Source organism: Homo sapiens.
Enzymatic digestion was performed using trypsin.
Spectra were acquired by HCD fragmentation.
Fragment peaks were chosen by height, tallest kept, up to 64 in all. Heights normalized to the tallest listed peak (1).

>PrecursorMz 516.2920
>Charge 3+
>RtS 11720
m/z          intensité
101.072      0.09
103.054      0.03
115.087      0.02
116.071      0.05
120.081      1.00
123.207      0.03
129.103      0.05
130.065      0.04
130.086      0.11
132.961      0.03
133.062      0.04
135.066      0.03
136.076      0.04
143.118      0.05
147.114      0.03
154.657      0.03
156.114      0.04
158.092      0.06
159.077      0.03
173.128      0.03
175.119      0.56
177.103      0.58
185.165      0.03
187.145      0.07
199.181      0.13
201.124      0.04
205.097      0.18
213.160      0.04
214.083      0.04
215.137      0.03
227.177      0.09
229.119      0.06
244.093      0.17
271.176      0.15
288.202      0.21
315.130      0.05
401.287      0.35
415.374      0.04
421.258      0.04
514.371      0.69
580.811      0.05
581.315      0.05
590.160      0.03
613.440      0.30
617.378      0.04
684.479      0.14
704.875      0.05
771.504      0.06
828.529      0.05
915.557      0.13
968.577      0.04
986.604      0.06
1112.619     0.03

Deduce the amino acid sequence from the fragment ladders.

For precursor m/z 516.2920 and charge 3+: neutral mass 1545.854 Da.

y series (read from the C-terminus; start 19.018, water plus a proton):
y1 175.119: +156.101 = R
y2 288.202: +113.083 = L/I
y3 401.287: +113.085 = L/I
y4 514.371: +113.084 = L/I
y5 613.440: +99.069 = V
y6 684.479: +71.039 = A
y7 771.504: +87.025 = S
y8 828.529: +57.025 = G
y9 915.557: +87.028 = S
y10 986.604: +71.047 = A
Intact peptide (MH+) less the final y ion: 560.26 = a stretch of undetermined residues

Reading, N- to C-terminus: {560.26}ASGSAVLLLR (unresolved stretches are given as masses). I and L are not distinguished.

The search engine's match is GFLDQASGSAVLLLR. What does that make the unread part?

560.26 Da is GFLDQ, whose residues add up to 560.259.
The whole peptide comes to 1545.851 Da, against 1545.854 measured.

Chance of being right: 0.99
Ion assignments: immonium Q at 101.07, immonium F at 120.08, y1-NH3 at 158.09, internal-AS at 159.08, y1 at 175.12, a2 at 177.10, internal-VL-CO at 185.17, internal-LL-CO at 199.18, internal-LD-CO at 201.12, b2 at 205.10, internal-VL at 213.16, internal-LL at 227.18, internal-LD at 229.12, internal-DQ at 244.09, y2-NH3 at 271.18, y2 at 288.20, internal-DQA at 315.13, y3 at 401.29, y4 at 514.37, y5 at 613.44, y6 at 684.48, y7 at 771.50, y8 at 828.53, y9 at 915.56, y10 at 986.60